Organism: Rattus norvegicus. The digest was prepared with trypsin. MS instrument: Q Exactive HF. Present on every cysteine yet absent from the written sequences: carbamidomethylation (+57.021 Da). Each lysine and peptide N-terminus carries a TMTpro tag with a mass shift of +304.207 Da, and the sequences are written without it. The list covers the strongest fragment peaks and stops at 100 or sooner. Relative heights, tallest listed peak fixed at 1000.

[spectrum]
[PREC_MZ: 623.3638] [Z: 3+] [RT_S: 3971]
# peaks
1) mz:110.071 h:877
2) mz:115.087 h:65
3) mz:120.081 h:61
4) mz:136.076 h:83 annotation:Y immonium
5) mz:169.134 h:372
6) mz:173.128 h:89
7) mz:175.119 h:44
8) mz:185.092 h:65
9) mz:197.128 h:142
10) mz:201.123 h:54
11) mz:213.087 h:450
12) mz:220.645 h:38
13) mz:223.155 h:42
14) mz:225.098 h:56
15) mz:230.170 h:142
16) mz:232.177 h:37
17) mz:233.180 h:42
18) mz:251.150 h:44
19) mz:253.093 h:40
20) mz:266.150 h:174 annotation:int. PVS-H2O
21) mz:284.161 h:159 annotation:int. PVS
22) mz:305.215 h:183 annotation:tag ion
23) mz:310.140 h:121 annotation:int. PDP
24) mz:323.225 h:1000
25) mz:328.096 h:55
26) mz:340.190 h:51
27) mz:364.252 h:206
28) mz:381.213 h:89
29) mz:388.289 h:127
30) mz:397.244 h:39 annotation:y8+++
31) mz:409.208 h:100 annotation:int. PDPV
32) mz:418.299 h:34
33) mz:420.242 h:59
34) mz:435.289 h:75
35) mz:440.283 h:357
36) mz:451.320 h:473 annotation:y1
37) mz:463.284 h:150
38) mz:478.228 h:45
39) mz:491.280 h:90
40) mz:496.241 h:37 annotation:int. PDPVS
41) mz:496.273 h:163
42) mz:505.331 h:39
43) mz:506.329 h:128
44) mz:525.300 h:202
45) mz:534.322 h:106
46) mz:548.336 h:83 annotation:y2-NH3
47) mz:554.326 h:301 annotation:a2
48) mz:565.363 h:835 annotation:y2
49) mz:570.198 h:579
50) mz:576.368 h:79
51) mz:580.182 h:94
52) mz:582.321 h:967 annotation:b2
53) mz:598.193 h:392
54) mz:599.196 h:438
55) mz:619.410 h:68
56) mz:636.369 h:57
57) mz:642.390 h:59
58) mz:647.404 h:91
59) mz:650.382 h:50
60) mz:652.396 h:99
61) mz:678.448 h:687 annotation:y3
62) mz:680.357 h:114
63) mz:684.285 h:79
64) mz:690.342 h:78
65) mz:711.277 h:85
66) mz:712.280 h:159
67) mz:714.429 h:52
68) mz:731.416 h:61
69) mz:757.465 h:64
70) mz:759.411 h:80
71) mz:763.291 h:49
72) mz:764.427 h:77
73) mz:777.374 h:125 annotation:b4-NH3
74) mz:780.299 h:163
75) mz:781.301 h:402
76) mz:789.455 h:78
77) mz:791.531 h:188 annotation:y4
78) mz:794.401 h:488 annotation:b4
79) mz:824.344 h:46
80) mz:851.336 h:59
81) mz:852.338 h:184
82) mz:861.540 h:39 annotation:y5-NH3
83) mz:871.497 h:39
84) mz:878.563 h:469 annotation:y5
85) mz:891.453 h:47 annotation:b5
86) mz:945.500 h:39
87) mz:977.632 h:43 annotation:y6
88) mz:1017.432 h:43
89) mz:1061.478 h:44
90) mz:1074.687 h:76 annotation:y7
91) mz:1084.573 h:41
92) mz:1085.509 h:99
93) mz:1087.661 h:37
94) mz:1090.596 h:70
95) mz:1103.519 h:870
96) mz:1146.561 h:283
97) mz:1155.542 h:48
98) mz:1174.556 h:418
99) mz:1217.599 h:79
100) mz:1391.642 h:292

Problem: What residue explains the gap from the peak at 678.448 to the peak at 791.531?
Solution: The two peaks differ by 113.083; this matches leucine or isoleucine (L/I), residue mass 113.084.

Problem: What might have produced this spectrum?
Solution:
#1 NYPDPVSIINK - firm, 99%